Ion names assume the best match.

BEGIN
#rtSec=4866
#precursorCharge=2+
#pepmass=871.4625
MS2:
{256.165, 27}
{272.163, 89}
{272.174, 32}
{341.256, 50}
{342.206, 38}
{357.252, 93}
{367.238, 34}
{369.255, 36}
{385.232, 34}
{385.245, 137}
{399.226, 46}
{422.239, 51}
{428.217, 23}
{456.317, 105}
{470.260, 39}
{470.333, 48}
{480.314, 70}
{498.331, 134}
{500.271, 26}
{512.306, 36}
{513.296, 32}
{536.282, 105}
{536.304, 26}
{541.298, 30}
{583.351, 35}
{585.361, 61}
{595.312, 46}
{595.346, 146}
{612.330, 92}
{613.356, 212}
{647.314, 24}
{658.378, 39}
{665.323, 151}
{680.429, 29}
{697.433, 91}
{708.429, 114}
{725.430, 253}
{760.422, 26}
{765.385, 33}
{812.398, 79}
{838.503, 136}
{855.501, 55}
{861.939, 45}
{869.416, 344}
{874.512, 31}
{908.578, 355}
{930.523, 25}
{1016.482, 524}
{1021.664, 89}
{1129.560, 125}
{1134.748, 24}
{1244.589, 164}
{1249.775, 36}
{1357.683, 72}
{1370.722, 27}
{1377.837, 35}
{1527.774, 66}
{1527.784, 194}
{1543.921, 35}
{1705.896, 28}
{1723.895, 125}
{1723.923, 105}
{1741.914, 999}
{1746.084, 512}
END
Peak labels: 422.239 y3+ | 536.282 y4+ | 665.323 y5+ | 812.398 y6+ | 869.416 y7+ | 1016.482 y8+ | 1129.560 y9+ | 1244.589 y10+ | 1357.683 y11+ | 1527.784 y13+ | 272.163 b3+ | 385.245 b4+ | 498.331 b5+ | 613.356 b6+ | 930.523 b9+ | 647.314 y5-H2O+ | 367.238 b4-H2O+ | 480.314 b5-H2O+ | 595.346 b6-H2O+ | 708.429 b7-H2O+ | 855.501 b8-H2O+ | 357.252 a4+ | 470.333 a5+ | 585.361 a6+ | 1741.914 precursor+ | 399.226 internal GLLD
Sequences that fit:
1) TIGLLDIFGFENFQK, confident
Share of listed intensity explained: 59%
Backbone bonds with an ion: 11 of 14
Protein match: Unconventional myosin-VIIb (MYO7B, A0AAA9T0J5)
Species: Bos taurus
Neutral mass: 1740.910 Da
Residues the ladder does not order: T1-I2, F13-K15

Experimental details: The sample material stems from Bos taurus. Recorded for this sample: material: feces; setting: rewilded free-ranging herd, forest and coastal foraging; extract: microbial cell protein, in-gel tryptic digest. Digestion protease: trypsin. Instrument of acquisition: timsTOF Pro.